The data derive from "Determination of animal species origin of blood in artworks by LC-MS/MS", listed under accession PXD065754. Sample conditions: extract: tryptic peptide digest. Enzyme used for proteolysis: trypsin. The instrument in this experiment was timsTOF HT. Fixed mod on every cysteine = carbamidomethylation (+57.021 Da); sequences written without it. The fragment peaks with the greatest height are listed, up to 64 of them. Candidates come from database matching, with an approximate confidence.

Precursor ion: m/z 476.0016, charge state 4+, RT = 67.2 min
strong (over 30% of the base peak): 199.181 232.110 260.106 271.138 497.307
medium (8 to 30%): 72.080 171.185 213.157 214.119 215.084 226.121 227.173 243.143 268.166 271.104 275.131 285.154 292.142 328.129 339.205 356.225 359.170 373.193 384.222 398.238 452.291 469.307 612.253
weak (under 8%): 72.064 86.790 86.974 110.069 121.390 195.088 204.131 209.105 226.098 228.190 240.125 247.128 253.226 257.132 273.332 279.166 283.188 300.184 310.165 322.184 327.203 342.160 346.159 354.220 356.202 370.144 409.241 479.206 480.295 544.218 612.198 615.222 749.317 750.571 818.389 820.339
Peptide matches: {"LLGNVLVCVLAHHFGHD": "99%"}
PTMs: only the fixed ones
Chemical formula: C86H133N25O22S
Theoretical neutral mass: 1899.9778 Da
Explained intensity: 39%
Bonds covered: 8 of 16
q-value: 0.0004
Neutral mass: 1899.977 Da
Specificity: one end was not made by the enzyme
Order taken from the database: G3-N4, L6-L10, H13-F14, H16-D17
Assignments: 72.080 [imm V]; 110.069 [imm H]; 199.181 [a2]; 227.173 [b2]; 271.104 [y2]; 271.138 [internal-GNV]; 285.154 [internal-LGN]; 322.184 [internal-LAH]; 327.203 [internal-NVL]; 328.129 [y3]; 346.159 [internal-AHH]; 384.222 [internal-LGNV]; 398.238 [b4]; 497.307 [b5]; 612.253 [y5]; 749.317 [y6]; 820.339 [y7]